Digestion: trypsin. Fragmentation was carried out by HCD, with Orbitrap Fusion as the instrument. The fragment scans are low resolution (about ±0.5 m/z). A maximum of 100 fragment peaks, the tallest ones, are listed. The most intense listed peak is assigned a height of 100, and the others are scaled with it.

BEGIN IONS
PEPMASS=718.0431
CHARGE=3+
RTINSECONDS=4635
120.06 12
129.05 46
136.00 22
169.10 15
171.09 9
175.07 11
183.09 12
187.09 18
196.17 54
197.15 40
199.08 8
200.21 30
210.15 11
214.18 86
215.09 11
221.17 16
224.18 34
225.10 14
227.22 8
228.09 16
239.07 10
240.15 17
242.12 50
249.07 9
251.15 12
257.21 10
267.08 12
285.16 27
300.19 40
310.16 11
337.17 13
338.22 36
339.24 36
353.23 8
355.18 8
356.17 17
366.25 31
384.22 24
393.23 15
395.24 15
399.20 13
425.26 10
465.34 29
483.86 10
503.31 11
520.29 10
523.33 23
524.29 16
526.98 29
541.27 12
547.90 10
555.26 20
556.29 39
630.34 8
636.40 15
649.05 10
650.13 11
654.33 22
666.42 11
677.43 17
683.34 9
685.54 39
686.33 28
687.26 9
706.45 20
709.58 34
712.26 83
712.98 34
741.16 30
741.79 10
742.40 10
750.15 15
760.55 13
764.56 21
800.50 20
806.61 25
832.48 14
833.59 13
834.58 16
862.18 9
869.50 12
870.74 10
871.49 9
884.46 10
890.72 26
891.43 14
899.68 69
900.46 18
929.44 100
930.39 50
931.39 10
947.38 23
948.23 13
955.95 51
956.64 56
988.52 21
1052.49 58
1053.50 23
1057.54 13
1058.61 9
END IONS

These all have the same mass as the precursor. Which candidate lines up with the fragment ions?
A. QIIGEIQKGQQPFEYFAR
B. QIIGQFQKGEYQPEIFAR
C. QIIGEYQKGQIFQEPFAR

A (QIIGEIQKGQQPFEYFAR). Match counts for b and y ions: 20 for A, 11 for B and 13 for C.

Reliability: very strong, 99%
Peak identities:
175.07,y1
393.23,y3
556.29,y4
832.48,y6
929.44,y7
1057.54,y8
750.15,y12++
806.61,y13++
899.68,y15++
955.95,y16++
242.12,b2
355.18,b3
541.27,b5
654.33,b6
224.18,b2-H2O
338.22,b3-NH3
395.24,b4-NH3
523.33,b5-H2O
636.40,b6-H2O
214.18,a2
685.54,y5 or y11++
712.26,parent-H2O+++
120.06,Imm-F
136.00,Imm-Y
930.39,y7 13C
1058.61,y8 13C